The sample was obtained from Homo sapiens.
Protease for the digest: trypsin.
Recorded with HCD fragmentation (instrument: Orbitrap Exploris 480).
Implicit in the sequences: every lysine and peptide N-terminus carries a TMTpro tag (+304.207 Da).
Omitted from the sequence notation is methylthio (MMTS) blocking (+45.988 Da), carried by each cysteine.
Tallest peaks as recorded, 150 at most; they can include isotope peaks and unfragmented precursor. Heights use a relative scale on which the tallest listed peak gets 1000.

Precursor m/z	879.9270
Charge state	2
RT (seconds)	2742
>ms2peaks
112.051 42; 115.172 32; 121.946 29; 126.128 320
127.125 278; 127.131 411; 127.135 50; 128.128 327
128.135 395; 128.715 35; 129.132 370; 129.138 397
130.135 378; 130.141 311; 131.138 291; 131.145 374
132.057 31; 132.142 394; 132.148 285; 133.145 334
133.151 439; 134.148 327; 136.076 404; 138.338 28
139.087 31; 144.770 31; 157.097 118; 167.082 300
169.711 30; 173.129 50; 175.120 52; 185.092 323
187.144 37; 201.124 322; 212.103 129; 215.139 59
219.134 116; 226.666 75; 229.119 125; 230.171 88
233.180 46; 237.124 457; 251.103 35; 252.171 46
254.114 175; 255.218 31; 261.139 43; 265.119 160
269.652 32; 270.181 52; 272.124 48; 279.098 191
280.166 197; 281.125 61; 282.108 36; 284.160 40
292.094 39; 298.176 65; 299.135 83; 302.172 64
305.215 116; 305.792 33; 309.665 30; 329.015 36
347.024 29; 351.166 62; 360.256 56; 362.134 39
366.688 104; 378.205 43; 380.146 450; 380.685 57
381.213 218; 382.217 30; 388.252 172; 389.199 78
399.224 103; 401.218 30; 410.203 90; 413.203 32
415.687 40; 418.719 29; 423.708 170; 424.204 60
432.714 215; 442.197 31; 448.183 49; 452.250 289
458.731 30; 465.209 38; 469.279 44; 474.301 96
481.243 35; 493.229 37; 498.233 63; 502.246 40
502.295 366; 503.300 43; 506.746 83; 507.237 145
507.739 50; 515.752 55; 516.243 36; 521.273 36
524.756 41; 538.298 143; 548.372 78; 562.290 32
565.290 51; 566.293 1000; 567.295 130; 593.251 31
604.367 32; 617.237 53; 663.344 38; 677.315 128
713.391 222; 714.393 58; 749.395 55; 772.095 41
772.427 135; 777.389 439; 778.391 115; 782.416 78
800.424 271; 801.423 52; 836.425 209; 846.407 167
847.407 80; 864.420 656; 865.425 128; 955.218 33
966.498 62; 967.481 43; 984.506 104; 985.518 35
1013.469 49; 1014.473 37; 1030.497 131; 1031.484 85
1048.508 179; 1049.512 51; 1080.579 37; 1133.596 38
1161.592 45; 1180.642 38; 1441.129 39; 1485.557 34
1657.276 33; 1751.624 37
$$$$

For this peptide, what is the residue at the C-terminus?
S, that is, serine.

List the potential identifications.
M[Oxidation]NPNSPSITYDIS
P(correct): 99%
Competing matches: nothing close

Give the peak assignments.
126.128 [reporter ion]; 127.125 [reporter ion]; 127.131 [reporter ion]; 127.135 [reporter ion]; 128.128 [reporter ion]; 128.135 [reporter ion]; 129.132 [reporter ion]; 129.138 [reporter ion]; 130.135 [reporter ion]; 130.141 [reporter ion]; 131.138 [reporter ion]; 131.145 [reporter ion]; 132.142 [reporter ion]; 132.148 [reporter ion]; 133.145 [reporter ion]; 133.151 [reporter ion]; 134.148 [reporter ion]; 136.076 [immonium Y]; 201.124 [y2-H2O+]; 219.134 [y2+]; 254.114 [internal SPS-H2O]; 272.124 [internal SPS]; 280.166 [internal PSI-H2O]; 281.125 [internal PNS-H2O]; 284.160 [internal SIT-H2O]; 298.176 [internal PSI]; 299.135 [internal PNS]; 302.172 [internal SIT]; 305.215 [cleaved tag]; 362.134 [internal TYD-H2O]; 378.205 [internal ITY]; 380.146 [internal TYD]; 399.224 [internal PSIT]; 452.250 [b1+]; 493.229 [internal ITYD]; 502.295 [b2-CH4SO+]; 503.300 [b2-CH4SO+ isotope]; 538.298 [a2+]; 562.290 [internal PSITY]; 566.293 [b2+]; 567.295 [b2+ isotope]; 663.344 [b3+]; 677.315 [internal PSITYD]; 713.391 [b4-CH4SO+]; 714.393 [b4-CH4SO+ isotope]; 749.395 [a4+]; 777.389 [b4+]; 778.391 [b4+ isotope]; 800.424 [b5-CH4SO+]; 801.423 [b5-CH4SO+ isotope]; 836.425 [a5+]; 846.407 [b5-H2O+]; 847.407 [b5-H2O+ isotope]; 864.420 [b5+]; 865.425 [b5+ isotope]; 984.506 [b7-CH4SO+]; 985.518 [b7-CH4SO+ isotope]; 1030.497 [b7-H2O+]; 1031.484 [b7-NH3+]; 1048.508 [b7+]; 1049.512 [b7+ isotope]; 1133.596 [a8+]; 1161.592 [b8+]

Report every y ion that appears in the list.
y2.

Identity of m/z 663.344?
Peak m/z 663.344 -> b3+: the first 3 residues (MNP), charge 1+.